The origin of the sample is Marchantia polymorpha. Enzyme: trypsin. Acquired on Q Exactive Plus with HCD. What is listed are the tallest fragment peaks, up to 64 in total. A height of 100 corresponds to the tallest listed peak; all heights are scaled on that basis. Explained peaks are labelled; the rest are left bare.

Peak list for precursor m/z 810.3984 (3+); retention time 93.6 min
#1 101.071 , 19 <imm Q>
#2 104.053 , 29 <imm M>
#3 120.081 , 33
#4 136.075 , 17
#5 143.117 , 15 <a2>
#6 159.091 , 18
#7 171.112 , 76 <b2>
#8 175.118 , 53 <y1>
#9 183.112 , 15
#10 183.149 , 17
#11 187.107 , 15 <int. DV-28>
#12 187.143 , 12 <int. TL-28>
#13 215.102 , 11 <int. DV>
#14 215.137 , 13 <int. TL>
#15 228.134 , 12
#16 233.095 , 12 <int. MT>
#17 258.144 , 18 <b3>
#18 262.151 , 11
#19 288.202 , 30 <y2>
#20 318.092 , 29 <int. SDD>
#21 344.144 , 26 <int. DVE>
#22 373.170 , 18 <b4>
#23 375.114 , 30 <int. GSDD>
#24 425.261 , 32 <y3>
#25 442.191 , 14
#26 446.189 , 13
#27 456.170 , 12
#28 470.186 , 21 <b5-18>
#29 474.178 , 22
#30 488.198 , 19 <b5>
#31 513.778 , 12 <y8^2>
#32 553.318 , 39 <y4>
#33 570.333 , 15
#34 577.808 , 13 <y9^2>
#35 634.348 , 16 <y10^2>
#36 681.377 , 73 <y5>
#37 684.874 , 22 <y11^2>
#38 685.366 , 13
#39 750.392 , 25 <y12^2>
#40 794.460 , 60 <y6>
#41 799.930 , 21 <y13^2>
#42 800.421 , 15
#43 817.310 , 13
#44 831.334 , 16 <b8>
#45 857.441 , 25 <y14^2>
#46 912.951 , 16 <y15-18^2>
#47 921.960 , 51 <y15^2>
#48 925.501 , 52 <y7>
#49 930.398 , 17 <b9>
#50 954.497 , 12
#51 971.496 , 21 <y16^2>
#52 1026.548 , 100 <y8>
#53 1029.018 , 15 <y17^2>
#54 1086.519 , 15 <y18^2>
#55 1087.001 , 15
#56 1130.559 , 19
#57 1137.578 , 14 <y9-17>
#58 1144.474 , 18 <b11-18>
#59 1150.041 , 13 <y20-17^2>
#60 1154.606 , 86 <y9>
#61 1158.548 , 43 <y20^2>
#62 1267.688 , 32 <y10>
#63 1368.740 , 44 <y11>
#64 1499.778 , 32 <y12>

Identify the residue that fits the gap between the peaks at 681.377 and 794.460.
Here the gap is 113.083, a match for leucine or isoleucine (L/I) with its residue mass of 113.084.

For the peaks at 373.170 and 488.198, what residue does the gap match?
A difference of 115.028 is observed; it matches aspartate (D), residue mass 115.027.

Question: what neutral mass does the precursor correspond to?
2428.173 Da, from (m/z − 1.00728) × 3.

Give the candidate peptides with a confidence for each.
IGSDDVEDVMTLQTMIQQHLR
Certainty: high

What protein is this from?
glutamate synthase (NADH) (Mp_1g25420, A0AAF6AU64), residues 1607 to 1627 (not unique: other genes encoding it, 1).